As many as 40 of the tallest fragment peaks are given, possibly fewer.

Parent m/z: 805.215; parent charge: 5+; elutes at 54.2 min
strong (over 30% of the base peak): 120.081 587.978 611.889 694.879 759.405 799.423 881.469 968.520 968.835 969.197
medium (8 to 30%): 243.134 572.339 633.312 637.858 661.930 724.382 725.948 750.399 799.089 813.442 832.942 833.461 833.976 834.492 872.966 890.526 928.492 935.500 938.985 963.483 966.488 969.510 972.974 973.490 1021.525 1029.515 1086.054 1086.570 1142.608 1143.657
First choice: FGSPMITNDGVTIAREIELTDPFENMGAQLVKEVATK
How sure: probable, 90%
Calculated mass: 4021.0177 Da
Matched intensity: 48%
Bond coverage: 10 of 36
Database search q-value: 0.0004
Measured neutral mass: 4021.039 Da
Order taken from the database: F1-I6, T7-V11, T12-E18, L19-T20, G27-K37
Peaks accounted for:
y16^2 881.469
y16^3 587.978
y26^3 968.520
y14^2 759.405
imm(F) 120.081
y13^2 694.879
y15^2 832.942
y17^2 938.985
b6 633.312
y11^2 572.339
y14-H2O^2 750.399
y11 1143.657
b18^2 966.488
y12^2 637.858
int(EI) 243.134
y16-NH3^2 872.966

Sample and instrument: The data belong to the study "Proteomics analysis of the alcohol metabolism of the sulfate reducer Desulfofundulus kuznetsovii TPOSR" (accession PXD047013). Taxonomy: Desulfofundulus sp. TPOSR. Recorded for this sample: strain: TPOSR (DSM 110707); genome: GCF_011393055.1; material: cells; treatment: lactate (20 mM) as electron donor; time: mid-exponential phase. Cleavage enzyme: trypsin. MS instrument: Orbitrap Exploris 480 | fragmentation: HCD.